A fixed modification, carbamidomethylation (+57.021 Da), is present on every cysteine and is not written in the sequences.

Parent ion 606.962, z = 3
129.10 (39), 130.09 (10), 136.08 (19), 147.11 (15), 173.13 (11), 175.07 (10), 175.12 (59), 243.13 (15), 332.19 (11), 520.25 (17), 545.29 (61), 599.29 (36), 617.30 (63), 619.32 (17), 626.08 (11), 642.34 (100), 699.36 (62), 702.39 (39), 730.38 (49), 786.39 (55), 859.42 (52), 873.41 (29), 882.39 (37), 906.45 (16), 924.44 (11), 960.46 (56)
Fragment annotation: 175.12 y1 | 545.29 y4 | 642.34 y5 | 699.36 y6 | 786.39 y7 | 873.41 y8 | 960.46 y9 | 617.30 b6 | 730.38 b7 | 859.42 b8 | 599.29 b6-H2O | 702.39 a7 | 175.07 int. SS | 243.13 int. LE
Putative peptide: RASQSSLESSSGPPCIR, 0.99
PTMs: only the fixed ones | Molecular formula: C72H123N25O28S | Monoisotopic mass: 1817.8690 Da | Backbone bonds with an ion: 9 of 16 | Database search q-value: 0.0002 | Protein: Regulating synaptic membrane exocytosis protein 1 (Rims1, Q99NE5) | Organism: Mus musculus | Measured neutral mass: 1817.864 Da | Order not shown by the fragments: R1-S6, P14-I16

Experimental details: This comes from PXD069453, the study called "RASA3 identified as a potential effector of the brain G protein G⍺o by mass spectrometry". Derived from Mus musculus. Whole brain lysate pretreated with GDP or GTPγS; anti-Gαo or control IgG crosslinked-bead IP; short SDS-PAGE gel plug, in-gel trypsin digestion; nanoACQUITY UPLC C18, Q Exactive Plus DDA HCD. Experimental condition: material: whole brain lysate immunoprecipitate; treatment: control IgG IP; extract: gel plug in-gel tryptic digest. Protease for the digest: trypsin. Analysis was carried out on Q Exactive Plus.